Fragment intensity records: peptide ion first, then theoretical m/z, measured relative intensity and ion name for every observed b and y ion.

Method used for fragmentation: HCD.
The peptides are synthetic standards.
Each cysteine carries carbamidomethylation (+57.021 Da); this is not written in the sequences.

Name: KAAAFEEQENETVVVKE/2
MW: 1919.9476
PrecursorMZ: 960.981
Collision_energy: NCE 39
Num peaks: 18
148.060 6 y1+
200.139 13 b2+
271.176 22 b3+
276.155 100 y2+
342.214 24 b4+
375.224 18 y3+
474.292 6 y4+
489.282 25 b5+
502.738 5 b9++
559.759 3 b10++
618.325 24 b6+
624.281 9 b11++
747.367 19 b7+
875.426 15 b8+
1004.468 20 b9+
1118.511 9 b10+
1247.554 5 b11+
1348.602 5 b12+

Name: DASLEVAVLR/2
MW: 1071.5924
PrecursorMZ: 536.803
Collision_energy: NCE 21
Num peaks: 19
175.119 9 y1+
187.071 35 b2+
274.103 39 b3+
288.203 17 y2+
343.713 2 y6++
387.187 15 b4+
387.271 23 y3+
400.255 7 y7++
443.771 30 y8++
458.309 52 y4+
479.290 2 y9++
516.230 28 b5+
557.377 67 y5+
615.298 13 b6+
686.420 100 y6+
785.404 6 b8+
799.504 32 y7+
886.536 38 y8+
898.488 2 b9+

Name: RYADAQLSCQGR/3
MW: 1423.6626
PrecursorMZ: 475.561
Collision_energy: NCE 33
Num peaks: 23
175.119 8 y1+
232.140 10 y2+
253.622 2 b4++
260.618 5 y4++
289.140 5 b5++
304.134 5 y5++
320.172 3 b2+
353.169 1 b6++
360.199 18 y3+
360.677 2 y6++
391.209 6 b3+
409.711 1 b7++
453.227 1 b8++
506.236 71 b4+
520.230 38 y4+
577.273 45 b5+
607.262 100 y5+
705.331 67 b6+
720.346 38 y6+
818.416 4 b7+
848.404 2 y7+
905.448 1 b8+
1065.478 1 b9+